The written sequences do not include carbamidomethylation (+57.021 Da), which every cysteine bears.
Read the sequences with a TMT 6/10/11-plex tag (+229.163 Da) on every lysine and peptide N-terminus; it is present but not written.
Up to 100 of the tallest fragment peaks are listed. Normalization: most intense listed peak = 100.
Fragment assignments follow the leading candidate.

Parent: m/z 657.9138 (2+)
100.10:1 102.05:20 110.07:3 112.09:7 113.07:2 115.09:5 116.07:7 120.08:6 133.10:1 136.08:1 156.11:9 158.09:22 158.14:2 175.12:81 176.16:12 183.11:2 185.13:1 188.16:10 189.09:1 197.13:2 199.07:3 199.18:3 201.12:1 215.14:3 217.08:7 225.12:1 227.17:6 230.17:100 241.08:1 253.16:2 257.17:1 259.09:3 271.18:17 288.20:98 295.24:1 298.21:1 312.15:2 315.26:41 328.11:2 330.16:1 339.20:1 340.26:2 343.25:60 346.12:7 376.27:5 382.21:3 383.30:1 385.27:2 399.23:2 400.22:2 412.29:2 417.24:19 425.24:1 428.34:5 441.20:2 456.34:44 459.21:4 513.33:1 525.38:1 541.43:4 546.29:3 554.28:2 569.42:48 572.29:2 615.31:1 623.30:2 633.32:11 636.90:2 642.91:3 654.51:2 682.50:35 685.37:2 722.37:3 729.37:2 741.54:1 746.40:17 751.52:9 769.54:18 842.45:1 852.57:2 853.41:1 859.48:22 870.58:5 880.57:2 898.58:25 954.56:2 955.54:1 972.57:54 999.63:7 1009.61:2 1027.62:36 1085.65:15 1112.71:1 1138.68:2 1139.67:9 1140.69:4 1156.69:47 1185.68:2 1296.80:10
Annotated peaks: y1 at 175.12 | y2 at 288.20 | y3 at 417.24 | y4 at 546.29 | y5 at 633.32 | y6 at 746.40 | y7 at 859.48 | y8 at 972.57 | b1 at 343.25 | b2 at 456.34 | b3 at 569.42 | b4 at 682.50 | b5 at 769.54 | b6 at 898.58 | b7 at 1027.62 | y1-17 at 158.09 | y2-17 at 271.18 | y3-18 at 399.23 | y3-17 at 400.22 | y5-18 at 615.31 | y6-17 at 729.37 | y8-18 at 954.56 | y8-17 at 955.54 | b5-18 at 751.52 | b6-18 at 880.57 | b7-18 at 1009.61 | a1 at 315.26 | a2 at 428.34 | a3 at 541.43 | a4 at 654.51 | a5 at 741.54 | a6 at 870.58 | a7 at 999.63 | internal-LS-18 at 183.11 | internal-SE-28 at 189.09 | internal-SE-18 at 199.07 | internal-LL-28 at 199.18 | internal-LS at 201.12 | internal-SE at 217.08 | internal-LL at 227.17 | internal-EE-18 at 241.08 | internal-EE at 259.09 | internal-LSE-18 at 312.15 | internal-SEE-18 at 328.11 | internal-LSE at 330.16 | internal-LLL at 340.26 | internal-SEE at 346.12 | internal-LSEE at 459.21 | immonium E at 102.05 | immonium R-17 at 112.09 | tag ion at 230.17
Top candidate: ILLLSEELR
Est. probability: 0.99
Modified residues: only the fixed ones | Chemical formula: C57[13C]4H108N13[15N]O17 | Precursor error: +0.7 ppm | Intensity explained: 81% | Backbone bonds with an ion: 8 of 8 | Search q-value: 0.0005 | Protein match: Tropomyosin (NEMVEDRAFT_v1g184098, A7S0C0) | Position in protein: 52-60 | Measured neutral mass: 1313.813 Da | Order not shown by the fragments: none

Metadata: Sample origin: Nematostella vectensis. Recorded for this sample: material: decellularized mesoglea (extracellular matrix). The digestion used trypsin. The instrument was Q Exactive.